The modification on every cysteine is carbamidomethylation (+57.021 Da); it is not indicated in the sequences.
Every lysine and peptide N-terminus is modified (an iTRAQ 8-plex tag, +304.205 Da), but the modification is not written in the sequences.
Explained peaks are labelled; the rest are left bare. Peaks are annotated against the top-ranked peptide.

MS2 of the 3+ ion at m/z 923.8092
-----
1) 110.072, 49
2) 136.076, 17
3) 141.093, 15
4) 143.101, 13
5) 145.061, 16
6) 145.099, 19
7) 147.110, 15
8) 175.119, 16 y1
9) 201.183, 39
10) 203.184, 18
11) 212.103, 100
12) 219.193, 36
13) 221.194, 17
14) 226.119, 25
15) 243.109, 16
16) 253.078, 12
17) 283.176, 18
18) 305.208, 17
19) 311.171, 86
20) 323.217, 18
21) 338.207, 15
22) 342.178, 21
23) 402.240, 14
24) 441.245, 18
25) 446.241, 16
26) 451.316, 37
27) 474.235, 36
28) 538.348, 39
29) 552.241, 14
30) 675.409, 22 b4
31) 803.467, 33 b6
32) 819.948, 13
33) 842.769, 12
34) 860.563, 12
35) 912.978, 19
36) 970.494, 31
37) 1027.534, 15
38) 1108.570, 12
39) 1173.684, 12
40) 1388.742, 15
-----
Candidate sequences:
  AGLQ[+0.9840]AGLQSRTSEQETLEQDFR - 0.30
  QAEQRCQDTQAKLDEANR - 0.20
  AGLQAGLQSRTSEQETLEQDFR as its M+1 isotope - 0.10
  none of these - 0.40

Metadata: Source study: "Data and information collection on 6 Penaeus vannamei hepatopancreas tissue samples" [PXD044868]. The sample is from Penaeus vannamei. Recorded for this sample: material: hepatopancreas; treatment: white spot syndrome virus infection; time: 12 h post infection. Peptides were generated by digestion with trypsin. The measurements were made on Q Exactive HF.